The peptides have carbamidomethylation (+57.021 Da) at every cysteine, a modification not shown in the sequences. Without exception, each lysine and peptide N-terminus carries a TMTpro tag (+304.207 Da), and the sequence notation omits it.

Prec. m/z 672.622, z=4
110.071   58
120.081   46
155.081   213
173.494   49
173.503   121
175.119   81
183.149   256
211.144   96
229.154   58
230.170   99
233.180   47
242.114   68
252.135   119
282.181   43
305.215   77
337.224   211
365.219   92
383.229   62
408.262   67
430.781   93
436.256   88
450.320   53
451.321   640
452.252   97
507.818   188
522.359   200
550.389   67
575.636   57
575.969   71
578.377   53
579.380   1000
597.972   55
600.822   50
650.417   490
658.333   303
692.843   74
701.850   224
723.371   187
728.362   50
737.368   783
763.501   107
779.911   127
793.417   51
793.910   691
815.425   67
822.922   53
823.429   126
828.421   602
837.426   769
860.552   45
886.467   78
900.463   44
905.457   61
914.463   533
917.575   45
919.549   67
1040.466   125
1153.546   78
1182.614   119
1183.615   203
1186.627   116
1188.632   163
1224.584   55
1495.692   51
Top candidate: AENQRPAEDSALSPGPLAGAK
Chance of being right: 0.99
Chemical formula: C103[13C]14H193N29[15N]4O38 | Monoisotopic mass: 2686.4535 Da | Intensity explained: 77% | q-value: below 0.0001 | Protein match: Leucine-rich repeat flightless-interacting protein 1 (Lrrfip1, Q3UZ39) | Location: 290-310 | Species: Mus musculus
Fragment matches:
- int PG, 155.081
- int PL-CO, 183.149
- int PL, 211.144
- int SPG, 242.114
- int PGP, 252.135
- int PLA, 282.181
- tag ion, 305.215
- int PGPL, 365.219
- y6^2, 430.781
- int PGPLA, 436.256
- y1, 451.321
- b5^2, 452.252
- y8^2, 507.818
- y2, 522.359
- y3, 579.380
- b8^2, 600.822
- y4, 650.417
- b9^2, 658.333
- b10-H2O^2, 692.843
- b10^2, 701.850
- b11-H2O^2, 728.362
- b11^2, 737.368
- y5, 763.501
- b12^2, 793.910
- b13-H2O^2, 828.421
- b13^2, 837.426
- y6, 860.552
- b5-NH3, 886.467
- b15-H2O^2, 905.457
- b15^2, 914.463
- y7, 917.575
- b8-H2O, 1182.614
- b8-NH3, 1183.615

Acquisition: The sample material stems from Mus musculus. Proteolysis: trypsin. Run on Orbitrap Fusion, fragmented with HCD.